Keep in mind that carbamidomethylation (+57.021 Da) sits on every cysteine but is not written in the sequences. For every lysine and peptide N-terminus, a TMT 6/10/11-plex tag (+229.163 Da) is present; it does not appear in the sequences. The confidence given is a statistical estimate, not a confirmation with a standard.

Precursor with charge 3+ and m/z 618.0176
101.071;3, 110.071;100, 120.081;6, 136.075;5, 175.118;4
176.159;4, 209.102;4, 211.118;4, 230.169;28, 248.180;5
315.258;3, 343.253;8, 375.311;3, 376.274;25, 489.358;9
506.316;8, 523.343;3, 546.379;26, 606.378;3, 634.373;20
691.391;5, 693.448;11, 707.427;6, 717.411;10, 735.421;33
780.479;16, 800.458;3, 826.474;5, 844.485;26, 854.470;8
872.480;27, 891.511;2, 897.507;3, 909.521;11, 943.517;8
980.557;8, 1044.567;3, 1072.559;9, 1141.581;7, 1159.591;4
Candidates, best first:
1. LYQTHAESFGLK (0.99)
Chemical formula: C80[13C]8H136N18[15N]2O23
Theoretical neutral mass: 1851.0296 Da
Mass error: +0.7 ppm
Bond coverage: 11 of 11
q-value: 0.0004
Protein match: Peptidase M20 domain-containing protein 2 (NEMVEDRAFT_v1g239366, A7RMG7)
Position in protein: 296-307
Taxon: Nematostella vectensis
Fragment annotation:
376.274,y1
489.358,y2
546.379,y3
693.448,y4
780.479,y5
909.521,y6
980.557,y7
343.253,b1
506.316,b2
634.373,b3
735.421,b4
872.480,b5
943.517,b6
1072.559,b7
1159.591,b8
891.511,y6-H2O
717.411,b4-H2O
854.470,b5-H2O
1141.581,b8-H2O
315.258,a1
606.378,a3
707.427,a4
844.485,a5
1044.567,a7
209.102,HA internal
101.071,imm(Q)
110.071,imm(H)
120.081,imm(F)
136.075,imm(Y)
230.169,tag ion

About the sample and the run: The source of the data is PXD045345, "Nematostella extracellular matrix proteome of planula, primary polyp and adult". The biological source of the sample is Nematostella vectensis. Sample details: material: decellularized mesoglea (extracellular matrix). Proteolysis was carried out with trypsin. Run on Q Exactive.